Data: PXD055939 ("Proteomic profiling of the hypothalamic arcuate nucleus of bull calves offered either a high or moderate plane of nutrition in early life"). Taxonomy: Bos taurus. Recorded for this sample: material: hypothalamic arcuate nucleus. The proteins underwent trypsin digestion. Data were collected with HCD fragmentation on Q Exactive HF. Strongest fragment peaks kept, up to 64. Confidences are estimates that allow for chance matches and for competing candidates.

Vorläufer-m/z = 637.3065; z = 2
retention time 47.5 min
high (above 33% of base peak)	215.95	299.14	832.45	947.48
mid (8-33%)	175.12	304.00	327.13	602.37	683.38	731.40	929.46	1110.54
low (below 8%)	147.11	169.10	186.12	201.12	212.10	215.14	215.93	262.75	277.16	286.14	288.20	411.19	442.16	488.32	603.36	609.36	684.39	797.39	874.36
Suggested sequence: YYDTENSIIR
Match confidence: 0.99
Modifications: none | Molecular formula: C56H84N14O20 | Intensity explained: 71% | Observed mass: 1272.598 Da | Residues the ladder does not order: S7-I8
What each peak is: 175.12: y1+ | 201.12: int(SI) | 288.20: y2+ | 299.14: a2+ | 327.13: b2+ | 442.16: b3+ | 488.32: y4+ | 602.37: y5+ | 731.40: y6+ | 832.45: y7+ | 947.48: y8+ | 1110.54: y9+